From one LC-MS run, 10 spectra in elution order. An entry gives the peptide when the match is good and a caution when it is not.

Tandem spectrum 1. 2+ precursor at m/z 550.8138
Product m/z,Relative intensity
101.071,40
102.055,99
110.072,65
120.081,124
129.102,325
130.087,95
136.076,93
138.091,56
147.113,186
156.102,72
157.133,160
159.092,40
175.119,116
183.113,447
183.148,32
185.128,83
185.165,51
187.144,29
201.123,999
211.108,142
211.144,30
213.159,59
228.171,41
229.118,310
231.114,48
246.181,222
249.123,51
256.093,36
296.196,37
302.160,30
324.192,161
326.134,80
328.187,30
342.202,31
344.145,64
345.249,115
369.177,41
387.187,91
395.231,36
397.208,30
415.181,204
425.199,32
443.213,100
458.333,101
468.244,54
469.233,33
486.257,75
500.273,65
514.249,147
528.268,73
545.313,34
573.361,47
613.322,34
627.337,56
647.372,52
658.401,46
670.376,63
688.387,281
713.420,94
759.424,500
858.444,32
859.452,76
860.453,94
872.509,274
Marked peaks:
201.12 → a2
759.42 → y7
129.10 → y1-H2O
229.12 → b2
688.39 → y6
872.51 → y8
246.18 → y2
415.18 → internal LAS[+27.9949]D
147.11 → y1
324.19 → b3-H2O
157.13 → internal LA-CO
211.11 → b2-H2O
345.25 → y3
458.33 → y4
443.21 → internal S[+27.9949]DLV
102.06 → a1
130.09 → y1-NH3
185.13 → internal LA
326.13 → internal S[+27.9949]DL-H2O
528.27 → b5
500.27 → a5
344.15 → internal S[+27.9949]DL
670.38 → y6-H2O
213.16 → internal VL
185.17 → internal VL-CO
573.36 → y5
228.17 → y2-H2O
395.23 → b4-H2O
342.20 → b3
328.19 → internal DLV
Putative peptide: EVLAS[+27.9949]DLVVK (90%)
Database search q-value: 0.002
Residues the ladder does not order: E1-V2

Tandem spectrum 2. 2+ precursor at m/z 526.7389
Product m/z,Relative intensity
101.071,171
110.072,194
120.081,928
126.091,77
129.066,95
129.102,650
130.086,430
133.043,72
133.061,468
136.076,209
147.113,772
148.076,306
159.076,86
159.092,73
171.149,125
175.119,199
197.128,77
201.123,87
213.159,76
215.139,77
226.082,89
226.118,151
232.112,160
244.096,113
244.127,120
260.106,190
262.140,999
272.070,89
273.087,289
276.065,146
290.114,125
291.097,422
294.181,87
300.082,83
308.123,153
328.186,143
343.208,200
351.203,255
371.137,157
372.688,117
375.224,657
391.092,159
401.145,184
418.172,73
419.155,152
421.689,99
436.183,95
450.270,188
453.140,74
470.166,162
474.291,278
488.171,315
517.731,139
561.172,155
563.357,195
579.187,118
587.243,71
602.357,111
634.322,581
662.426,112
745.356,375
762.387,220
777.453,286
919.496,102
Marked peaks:
262.14 → y2
120.08 → immonium F
147.11 → y1
375.22 → y3
129.10 → y1-H2O
634.32 → y5
130.09 → y1-NH3
291.10 → b2
745.36 → y6-NH3
148.08 → a1
273.09 → b2-H2O
474.29 → y4
762.39 → y6
260.11 → internal C[+57.0215]V
401.15 → b3-H2O
101.07 → immonium Q
232.11 → internal C[+57.0215]V-CO
561.17 → b4-H2O
419.16 → b3
328.19 → internal VLD
517.73 → parent-H2O²⁺
244.13 → y2-H2O
579.19 → b4
372.69 → y6-H2O²⁺
213.16 → internal VL
133.04 → immonium C(cam)
Putative peptide: [+27.9949]-FDQC[+57.0215]VLDK (85%); else another sequence or form (15%)
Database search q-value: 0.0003
Source protein: NADH dehydrogenase [ubiquinone] 1 alpha subcomplex subunit 8 (Ndufa8, Q9DCJ5)
Residues: 107-114
Residues the ladder does not order: F1-D2

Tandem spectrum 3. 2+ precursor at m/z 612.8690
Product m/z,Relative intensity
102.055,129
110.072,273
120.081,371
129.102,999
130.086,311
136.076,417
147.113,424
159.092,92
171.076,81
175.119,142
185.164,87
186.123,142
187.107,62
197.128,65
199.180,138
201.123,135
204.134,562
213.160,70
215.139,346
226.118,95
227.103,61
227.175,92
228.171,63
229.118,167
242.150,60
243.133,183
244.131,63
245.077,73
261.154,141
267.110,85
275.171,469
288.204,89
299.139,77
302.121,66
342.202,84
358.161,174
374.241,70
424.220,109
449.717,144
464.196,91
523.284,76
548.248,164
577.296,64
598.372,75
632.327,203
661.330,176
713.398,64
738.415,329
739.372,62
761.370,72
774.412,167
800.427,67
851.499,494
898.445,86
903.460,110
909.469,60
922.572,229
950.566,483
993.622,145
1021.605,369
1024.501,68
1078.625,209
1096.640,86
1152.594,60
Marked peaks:
129.10 → y1-H2O
204.13 → y2
851.50 → b7
950.57 → b8
275.17 → y3
147.11 → y1
1021.61 → b9
738.42 → b6
130.09 → y1-NH3
922.57 → a8
1078.63 → b10
186.12 → y2-H2O
102.06 → a1
342.20 → internal ELV
374.24 → y4
187.11 → y2-NH3
227.10 → b2
Putative peptide: [+27.9949]-TPIRLELVAGK (45%); else T[+27.9949]PIRLELVAGK (30%); else another sequence or form (25%)

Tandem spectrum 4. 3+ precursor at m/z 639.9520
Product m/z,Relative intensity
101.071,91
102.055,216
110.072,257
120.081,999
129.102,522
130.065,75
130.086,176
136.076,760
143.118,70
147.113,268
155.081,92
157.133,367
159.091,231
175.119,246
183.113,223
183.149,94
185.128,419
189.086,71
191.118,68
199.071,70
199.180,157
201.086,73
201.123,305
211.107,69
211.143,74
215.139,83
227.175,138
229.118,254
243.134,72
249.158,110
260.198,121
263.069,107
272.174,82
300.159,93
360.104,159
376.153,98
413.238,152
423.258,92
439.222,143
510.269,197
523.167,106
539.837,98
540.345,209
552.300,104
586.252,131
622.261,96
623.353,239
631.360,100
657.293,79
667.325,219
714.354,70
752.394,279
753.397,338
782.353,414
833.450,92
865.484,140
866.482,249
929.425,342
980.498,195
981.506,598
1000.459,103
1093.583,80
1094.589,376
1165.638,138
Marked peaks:
120.08 → immonium F
136.08 → immonium Y
129.10 → y1-H2O
782.35 → y6
929.43 → y7
201.12 → a2
147.11 → y1
229.12 → b2
667.33 → y5
102.06 → a1
130.09 → y1-NH3
360.10 → internal DDE
439.22 → b4-H2O
586.25 → b5-H2O
260.20 → y2
523.17 → internal DDEY
552.30 → y4
1000.46 → y8
376.15 → internal LDM[+15.9949]
423.26 → y3
657.29 → b6-H2O
211.11 → b2-H2O
Putative peptide: EVLDM[+15.9949]AENAFDDEYLK (99%)
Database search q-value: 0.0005
Source protein: Ecto-ADP-ribosyltransferase 3 (Art3, Q8R2G4)
Residues: 27-42
Cleavage: one end was not made by the enzyme
Residues the ladder does not order: E1-V2, L3-N8

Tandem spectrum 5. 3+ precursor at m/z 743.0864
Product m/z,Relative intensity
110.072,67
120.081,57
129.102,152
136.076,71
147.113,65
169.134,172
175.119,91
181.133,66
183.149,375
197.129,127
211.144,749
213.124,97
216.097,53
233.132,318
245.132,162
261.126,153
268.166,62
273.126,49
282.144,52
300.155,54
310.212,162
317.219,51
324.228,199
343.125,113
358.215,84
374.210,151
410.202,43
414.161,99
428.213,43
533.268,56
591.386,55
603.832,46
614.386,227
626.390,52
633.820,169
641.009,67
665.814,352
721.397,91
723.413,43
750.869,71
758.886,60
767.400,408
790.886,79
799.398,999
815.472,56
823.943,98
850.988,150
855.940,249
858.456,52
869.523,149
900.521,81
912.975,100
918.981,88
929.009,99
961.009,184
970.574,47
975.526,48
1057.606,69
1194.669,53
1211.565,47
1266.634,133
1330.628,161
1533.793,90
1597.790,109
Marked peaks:
129.10 → y1-H2O
850.99 → y16²⁺
869.52 → y8
213.12 → b2
900.52 → y17²⁺
136.08 → immonium Y
147.11 → y1
815.47 → y15²⁺
300.16 → b3
282.14 → b3-H2O
723.41 → y13²⁺
410.20 → b4-H2O
428.21 → b4
Putative peptide: [+27.9949]-IASQVAALDLGYKPGVEAIRK (35%); else another sequence or form (65%)

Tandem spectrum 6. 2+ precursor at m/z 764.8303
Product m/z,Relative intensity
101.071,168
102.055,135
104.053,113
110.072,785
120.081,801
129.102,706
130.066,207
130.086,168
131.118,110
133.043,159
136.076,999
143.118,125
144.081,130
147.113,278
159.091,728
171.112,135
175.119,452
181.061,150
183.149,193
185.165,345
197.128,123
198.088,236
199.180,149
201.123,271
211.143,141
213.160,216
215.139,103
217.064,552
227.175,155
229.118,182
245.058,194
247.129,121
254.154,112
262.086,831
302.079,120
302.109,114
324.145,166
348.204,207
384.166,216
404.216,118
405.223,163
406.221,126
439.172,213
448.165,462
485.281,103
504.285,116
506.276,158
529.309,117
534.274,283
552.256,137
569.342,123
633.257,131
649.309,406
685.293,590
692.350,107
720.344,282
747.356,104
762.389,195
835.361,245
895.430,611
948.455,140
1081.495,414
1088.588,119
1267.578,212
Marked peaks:
262.09 → b2
110.07 → immonium H
159.09 → immonium W
895.43 → y7
685.29 → y5
448.17 → b3
1081.50 → y9
649.31 → internal PIHWD
198.09 → b2-CH4SO
384.17 → b3-CH4SO
439.17 → internal HWD
1267.58 → y10
348.20 → internal PIH
762.39 → internal PIHWDL
245.06 → b2-NH3
229.12 → y2-H2O
552.26 → internal IHWD
102.06 → immonium E
633.26 → b10-NH3²⁺
247.13 → y2
104.05 → immonium M
Putative peptide: M[+15.9949]NWGEPIHWDLD (75%); else another sequence or form (25%)

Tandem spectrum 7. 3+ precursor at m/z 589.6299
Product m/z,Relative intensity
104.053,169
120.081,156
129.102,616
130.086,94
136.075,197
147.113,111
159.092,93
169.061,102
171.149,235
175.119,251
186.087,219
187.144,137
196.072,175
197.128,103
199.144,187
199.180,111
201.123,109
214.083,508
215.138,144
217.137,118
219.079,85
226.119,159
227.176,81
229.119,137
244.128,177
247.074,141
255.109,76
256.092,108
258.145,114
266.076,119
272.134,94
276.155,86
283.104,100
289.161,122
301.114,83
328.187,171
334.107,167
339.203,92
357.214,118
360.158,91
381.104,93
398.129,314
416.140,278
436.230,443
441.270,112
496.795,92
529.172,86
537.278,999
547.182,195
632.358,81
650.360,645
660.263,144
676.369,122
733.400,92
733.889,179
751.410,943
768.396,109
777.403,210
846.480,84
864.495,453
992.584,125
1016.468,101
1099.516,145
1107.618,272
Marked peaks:
537.28 → y4
751.41 → y6
650.36 → y5
214.08 → b2
864.50 → y7
436.23 → y3
398.13 → b4-H2O
416.14 → b4
1107.62 → y9
175.12 → y1
186.09 → a2
777.40 → y13²⁺
547.18 → b5
733.89 → y12²⁺
244.13 → internal DK
196.07 → b2-H2O
104.05 → immonium M
334.11 → internal SDM
120.08 → immonium F
1099.52 → b10-H2O
660.26 → b6
215.14 → internal LT
247.07 → internal DM
187.14 → internal LT-CO
229.12 → internal ID
992.58 → y8
289.16 → y2
676.37 → y11²⁺
357.21 → internal IDK
201.12 → internal ID-CO
768.40 → y13-H2O²⁺
197.13 → internal LT-H2O
1016.47 → b9
283.10 → b3-H2O
272.13 → y2-NH3
733.40 → y6-H2O
496.80 → y8²⁺
360.16 → internal DMI
529.17 → b5-H2O
219.08 → internal DM-CO
846.48 → y7-H2O
301.11 → b3
632.36 → y5-H2O
Putative peptide: [+27.9949]-NASDMIDKLTLTFNR (90%)
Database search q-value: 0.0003
Source protein: ATP synthase F(1) complex subunit gamma, mitochondrial (Atp5f1c, Q91VR2)
Residues: 263-277
Residues the ladder does not order: N1-A2

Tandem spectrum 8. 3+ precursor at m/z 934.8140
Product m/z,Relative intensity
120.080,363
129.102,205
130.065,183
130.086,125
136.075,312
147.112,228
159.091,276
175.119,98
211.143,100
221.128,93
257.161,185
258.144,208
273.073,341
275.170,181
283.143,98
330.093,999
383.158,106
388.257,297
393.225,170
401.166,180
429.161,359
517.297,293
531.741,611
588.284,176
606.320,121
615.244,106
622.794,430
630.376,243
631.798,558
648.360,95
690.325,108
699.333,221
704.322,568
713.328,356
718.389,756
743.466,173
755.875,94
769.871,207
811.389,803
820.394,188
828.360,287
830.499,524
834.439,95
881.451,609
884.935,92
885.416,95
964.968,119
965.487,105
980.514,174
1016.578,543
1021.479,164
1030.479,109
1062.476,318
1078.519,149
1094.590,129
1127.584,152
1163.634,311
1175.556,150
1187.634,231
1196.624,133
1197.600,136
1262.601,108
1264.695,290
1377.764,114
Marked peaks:
330.09 → b3
811.39 → b14-H2O²⁺
531.74 → b9²⁺
704.32 → b12-H2O²⁺
631.80 → b11²⁺
1016.58 → y8
830.50 → y7
622.79 → b11-H2O²⁺
120.08 → immonium F
429.16 → b4
713.33 → b12²⁺
273.07 → b2
1062.48 → b9
136.08 → immonium Y
1163.63 → y9
388.26 → y3
517.30 → y4
1264.70 → y10
828.36 → b7
159.09 → immonium W
630.38 → y5
1187.63 → y19²⁺
147.11 → y1
258.14 → y2-NH3
769.87 → b13²⁺
129.10 → y1-H2O
820.39 → b14²⁺
257.16 → y2-H2O
275.17 → y2
401.17 → a4
588.28 → b10²⁺
743.47 → y6
1021.48 → b17-H2O²⁺
1175.56 → b10
1078.52 → b18-NH3²⁺
1094.59 → y18²⁺
130.09 → y1-NH3
1377.76 → y11
1030.48 → b17²⁺
1262.60 → b11
615.24 → b5
885.42 → b15-NH3²⁺
884.94 → b15-H2O²⁺
Putative peptide: [+27.9949]-EDGVWGRPHLSYLTFWSLLELQK (90%)
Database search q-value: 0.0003
Source protein: Band 3 anion transport protein (Slc4a1, P04919)
Residues: 104-126
Residues the ladder does not order: E1-D2, G6-R7, P8-H9

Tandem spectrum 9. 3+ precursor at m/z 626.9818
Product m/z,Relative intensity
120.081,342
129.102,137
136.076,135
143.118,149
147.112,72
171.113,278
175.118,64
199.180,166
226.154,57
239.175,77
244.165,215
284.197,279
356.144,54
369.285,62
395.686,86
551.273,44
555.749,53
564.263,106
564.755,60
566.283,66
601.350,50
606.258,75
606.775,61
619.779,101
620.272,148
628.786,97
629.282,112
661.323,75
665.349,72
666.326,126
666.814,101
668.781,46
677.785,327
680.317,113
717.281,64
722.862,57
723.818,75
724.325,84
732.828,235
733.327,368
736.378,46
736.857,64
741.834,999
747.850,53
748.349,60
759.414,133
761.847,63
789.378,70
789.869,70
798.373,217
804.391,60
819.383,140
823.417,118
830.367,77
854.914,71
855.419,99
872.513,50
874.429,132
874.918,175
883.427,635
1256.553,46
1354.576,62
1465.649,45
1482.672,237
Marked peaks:
741.83 → y11²⁺
883.43 → y14²⁺
733.33 → y11-NH3²⁺
120.08 → immonium F
284.20 → b3
171.11 → b2
1482.67 → y11
732.83 → y11-H2O²⁺
798.37 → y12²⁺
244.17 → y2
874.92 → y14-NH3²⁺
143.12 → a2
620.27 → y9-NH3²⁺
129.10 → y1-H2O
136.08 → immonium Y
874.43 → y14-H2O²⁺
629.28 → y9²⁺ 13C
619.78 → y9-H2O²⁺
855.42 → y13²⁺ 13C
628.79 → y9²⁺
147.11 → y1
854.91 → y13²⁺
789.87 → y12-NH3²⁺
226.15 → y2-H2O
1256.55 → y9
Putative peptide: LGLIPEEFFQFLYPK, carrying a calcium ion in place of two protons (+37.947 Da) at an undetermined site (90%)
Source protein: ATP synthase peripheral stalk subunit b, mitochondrial (Atp5pb, Q9CQQ7)
Residues: 56-70

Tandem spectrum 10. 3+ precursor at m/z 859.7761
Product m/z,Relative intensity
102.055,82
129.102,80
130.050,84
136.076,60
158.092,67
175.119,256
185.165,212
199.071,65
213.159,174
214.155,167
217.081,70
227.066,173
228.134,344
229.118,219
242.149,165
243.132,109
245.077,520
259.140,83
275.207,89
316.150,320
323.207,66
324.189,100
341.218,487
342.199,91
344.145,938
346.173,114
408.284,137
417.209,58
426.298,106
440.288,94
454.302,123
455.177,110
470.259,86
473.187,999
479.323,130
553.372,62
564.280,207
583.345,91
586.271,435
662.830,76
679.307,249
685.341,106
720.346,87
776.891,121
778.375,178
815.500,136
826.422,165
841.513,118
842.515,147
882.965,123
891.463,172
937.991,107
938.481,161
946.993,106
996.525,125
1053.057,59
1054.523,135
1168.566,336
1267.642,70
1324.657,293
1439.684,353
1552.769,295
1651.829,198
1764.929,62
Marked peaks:
473.19 → b4
344.15 → b3
245.08 → b2
341.22 → internal LVQ
586.27 → b5
1439.68 → y12
228.13 → internal VQ
1168.57 → y9
316.15 → a3
1552.77 → y13
1324.66 → y11
679.31 → y5
229.12 → internal EV
185.17 → internal LV-CO
564.28 → y4
1651.83 → y14
778.38 → y6
213.16 → internal LV
227.07 → b2-H2O
891.46 → y7
214.16 → internal QI-CO
242.15 → internal QI
826.42 → y14²⁺
938.48 → y16-NH3²⁺
1054.52 → y8
996.53 → y17²⁺
454.30 → internal LVQI
882.97 → y15²⁺
776.89 → y13²⁺
455.18 → b4-H2O
243.13 → internal EL
937.99 → y16-H2O²⁺
946.99 → y16²⁺
685.34 → b6
440.29 → internal VQIV
275.21 → y2
720.35 → y12²⁺
470.26 → internal ELVQ
102.06 → immonium E
129.10 → y1-H2O
662.83 → y11²⁺
1267.64 → y10
217.08 → a2
1764.93 → y15
136.08 → immonium Y
Putative peptide: [+27.9949]-SEVELVQIVIDGVNYLVDC[+57.0215]EKK (85%); else S[+27.9949]EVELVQIVIDGVNYLVDC[+57.0215]EKK (5%)
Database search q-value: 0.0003
Source protein: Creatine kinase S-type, mitochondrial (Ckmt2, Q6P8J7)
Residues: 379-400
Residues the ladder does not order: S1-E2, C19-E20

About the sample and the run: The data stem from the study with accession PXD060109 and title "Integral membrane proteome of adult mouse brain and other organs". Origin (species): Mus musculus. Experimental condition: genotype: wild type; material: heart; extract: integral membrane fraction (carbonate-extracted); time: adult. The peptides come from proteins digested with trypsin.